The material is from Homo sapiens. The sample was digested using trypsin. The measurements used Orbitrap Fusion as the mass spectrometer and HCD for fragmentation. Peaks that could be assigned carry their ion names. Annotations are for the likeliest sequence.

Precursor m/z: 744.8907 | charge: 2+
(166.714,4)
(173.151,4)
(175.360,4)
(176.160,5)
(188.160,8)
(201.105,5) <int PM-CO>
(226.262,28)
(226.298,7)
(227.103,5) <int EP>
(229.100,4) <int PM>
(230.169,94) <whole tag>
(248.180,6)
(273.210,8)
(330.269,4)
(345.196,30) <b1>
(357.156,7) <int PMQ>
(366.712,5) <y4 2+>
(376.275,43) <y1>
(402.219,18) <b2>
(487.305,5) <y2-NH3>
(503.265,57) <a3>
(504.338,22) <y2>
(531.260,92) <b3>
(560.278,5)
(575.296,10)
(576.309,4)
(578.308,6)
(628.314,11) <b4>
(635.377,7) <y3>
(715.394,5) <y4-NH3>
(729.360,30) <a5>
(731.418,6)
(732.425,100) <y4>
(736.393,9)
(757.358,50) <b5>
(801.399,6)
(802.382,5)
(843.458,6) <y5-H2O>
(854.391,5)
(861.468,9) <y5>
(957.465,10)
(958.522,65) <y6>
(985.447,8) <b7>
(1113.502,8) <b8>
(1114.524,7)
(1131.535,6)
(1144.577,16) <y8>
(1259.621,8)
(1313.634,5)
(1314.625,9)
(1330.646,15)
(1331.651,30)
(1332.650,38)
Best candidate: (tmt)-DGEPEPMQK(tmt)
How sure: firm, 99%
Next best: n/a
Mods: a TMT 6/10/11-plex tag on the N-terminus and a TMT 6/10/11-plex tag on K9
Molecular formula: C58[13C]8H107N13[15N]2O21S
Monoisotopic mass: 1487.7696 Da
Precursor mass error: -1.8 ppm
Share of listed intensity explained: 73%
Bonds covered: 8 of 8
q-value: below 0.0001
Source protein: Retinoblastoma-binding protein 5 (RBBP5, Q15291)
Position in protein: 236-244
Protein's organism: Homo sapiens
Measured neutral mass: 1487.767 Da
Residues whose order the peaks leave open: none